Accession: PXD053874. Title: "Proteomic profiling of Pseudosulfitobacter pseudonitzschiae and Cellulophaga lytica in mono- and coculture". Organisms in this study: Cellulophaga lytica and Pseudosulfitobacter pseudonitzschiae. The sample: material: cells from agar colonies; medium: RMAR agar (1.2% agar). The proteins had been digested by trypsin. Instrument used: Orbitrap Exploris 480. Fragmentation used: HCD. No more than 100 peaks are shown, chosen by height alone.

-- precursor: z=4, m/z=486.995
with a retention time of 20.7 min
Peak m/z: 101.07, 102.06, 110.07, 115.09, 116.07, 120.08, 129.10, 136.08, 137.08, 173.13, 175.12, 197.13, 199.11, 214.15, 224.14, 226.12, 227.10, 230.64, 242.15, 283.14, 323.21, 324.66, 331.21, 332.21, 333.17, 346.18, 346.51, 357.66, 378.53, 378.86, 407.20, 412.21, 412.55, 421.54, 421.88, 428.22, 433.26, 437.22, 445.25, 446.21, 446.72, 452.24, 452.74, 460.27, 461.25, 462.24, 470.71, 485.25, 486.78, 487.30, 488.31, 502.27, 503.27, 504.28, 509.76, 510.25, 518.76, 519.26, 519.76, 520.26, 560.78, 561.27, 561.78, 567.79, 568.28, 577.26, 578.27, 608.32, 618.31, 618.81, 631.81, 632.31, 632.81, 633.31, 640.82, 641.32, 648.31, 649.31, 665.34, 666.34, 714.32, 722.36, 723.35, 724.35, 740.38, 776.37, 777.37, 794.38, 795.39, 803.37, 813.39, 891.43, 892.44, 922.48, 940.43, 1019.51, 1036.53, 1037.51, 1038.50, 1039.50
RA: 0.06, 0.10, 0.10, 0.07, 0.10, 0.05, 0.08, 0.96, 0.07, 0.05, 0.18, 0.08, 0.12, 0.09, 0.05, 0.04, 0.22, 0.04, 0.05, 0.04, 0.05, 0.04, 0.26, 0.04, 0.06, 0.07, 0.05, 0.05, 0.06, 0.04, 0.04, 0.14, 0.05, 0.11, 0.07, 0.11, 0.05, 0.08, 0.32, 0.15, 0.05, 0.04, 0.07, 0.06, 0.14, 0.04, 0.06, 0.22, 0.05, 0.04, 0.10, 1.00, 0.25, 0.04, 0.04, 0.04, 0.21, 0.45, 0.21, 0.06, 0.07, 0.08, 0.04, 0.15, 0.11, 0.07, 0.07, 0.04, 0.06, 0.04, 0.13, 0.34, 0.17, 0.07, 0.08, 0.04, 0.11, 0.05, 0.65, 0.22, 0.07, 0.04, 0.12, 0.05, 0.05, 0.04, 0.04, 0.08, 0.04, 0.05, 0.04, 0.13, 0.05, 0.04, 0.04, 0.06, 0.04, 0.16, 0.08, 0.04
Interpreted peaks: 101.07 a(1), 102.06 imm. E, 110.07 imm. H, 120.08 imm. F, 136.08 imm. Y, 137.08 imm. Y isotope, 175.12 y(1), 199.11 internal PE-CO, 214.15 a(2), 224.14 b(2)-H2O, 227.10 internal PE, 230.64 b(4)-H2O^2, 242.15 b(2), 323.21 b(3)-H2O, 324.66 y(6)-NH3^2, 331.21 y(3), 332.21 y(3) isotope, 333.17 y(6)^2, 428.22 y(4)-NH3, 437.22 y(8)-H2O^2, 445.25 y(4), 460.27 b(4)-H2O, 461.25 b(4)-NH3, 485.25 y(5)-NH3, 502.27 y(5), 503.27 y(5) isotope, 504.28 y(5) 2nd isotope, 518.76 b(9)-H2O^2, 519.26 b(9)-NH3^2, 519.76 b(9)-NH3^2 isotope, 520.26 b(9)-NH3^2 2nd isotope, 567.79 b(10)-NH3^2, 568.28 b(10)-NH3^2 isotope, 608.32 b(5)-NH3, 631.81 b(11)-H2O^2, 632.31 b(11)-NH3^2, 632.81 b(11)-NH3^2 isotope, 633.31 b(11)-NH3^2 2nd isotope, 640.82 b(11)^2, 641.32 b(11)^2 isotope, 648.31 y(6)-NH3, 649.31 y(6)-NH3 isotope, 665.34 y(6), 666.34 y(6) isotope, 723.35 b(6)-NH3, 724.35 b(6)-NH3 isotope, 740.38 b(6), 776.37 y(7)-H2O, 777.37 y(7)-H2O isotope, 794.38 y(7), 795.39 y(7) isotope, 891.43 y(8), 892.44 y(8) isotope, 922.48 b(8)-NH3, 1036.53 b(9)-H2O, 1037.51 b(9)-NH3
Candidate peptides:
  QLVHFDKADPEYGNGVR - 0.99
Calculated monoisotopic mass: 1943.9490 Da
Intensity explained: 76%
Protein match: catalase (Celly_3031, F0RDA6)
Species: Cellulophaga lytica